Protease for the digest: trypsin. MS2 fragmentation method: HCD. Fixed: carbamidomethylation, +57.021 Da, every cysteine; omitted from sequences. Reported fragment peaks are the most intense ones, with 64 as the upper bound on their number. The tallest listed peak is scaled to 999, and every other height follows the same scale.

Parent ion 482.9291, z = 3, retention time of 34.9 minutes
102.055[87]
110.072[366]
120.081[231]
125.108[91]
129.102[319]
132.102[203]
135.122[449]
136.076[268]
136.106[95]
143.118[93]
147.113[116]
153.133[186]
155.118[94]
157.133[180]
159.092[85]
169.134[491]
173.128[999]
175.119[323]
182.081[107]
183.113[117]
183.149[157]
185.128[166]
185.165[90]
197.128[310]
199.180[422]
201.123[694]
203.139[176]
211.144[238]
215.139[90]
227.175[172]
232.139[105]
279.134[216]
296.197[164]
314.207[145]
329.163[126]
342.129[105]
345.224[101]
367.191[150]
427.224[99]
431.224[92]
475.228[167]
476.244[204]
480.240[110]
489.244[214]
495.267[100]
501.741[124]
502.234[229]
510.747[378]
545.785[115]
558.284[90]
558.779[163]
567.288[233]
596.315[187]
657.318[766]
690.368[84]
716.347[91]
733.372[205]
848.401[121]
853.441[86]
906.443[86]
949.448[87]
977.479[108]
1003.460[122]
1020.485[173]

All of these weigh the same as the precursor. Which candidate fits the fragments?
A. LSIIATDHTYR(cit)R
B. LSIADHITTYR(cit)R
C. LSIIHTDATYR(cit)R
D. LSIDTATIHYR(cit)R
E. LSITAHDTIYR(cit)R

(A)
Count the b and y ions that match: 13 for A, 7 for B, 9 for C, 6 for D and 6 for E.

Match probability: 0.90
Fragment ions: 175.119: y1 +R | 495.267: y3 +YR(cit) | 596.315: y4 +T | 733.372: y5 +H | 367.191: y5++ | 848.401: y6 +D | 949.448: y7 +T | 475.228: y7++ | 1020.485: y8 +A | 510.747: y8++ | 567.288: y9++ +I | 201.123: b2 +LS | 314.207: b3 +I | 716.347: y5-NH3 | 1003.460: y8-NH3 | 501.741: y8-H2O++ | 502.234: y8-NH3++ | 558.779: y9-NH3++ | 183.113: b2-H2O | 296.197: b3-H2O | 173.128: a2 | 157.133: int. IA-CO | 185.128: int. IA | 199.180: int. II-CO | 227.175: int. II | 110.072: Imm-H | 136.076: Imm-Y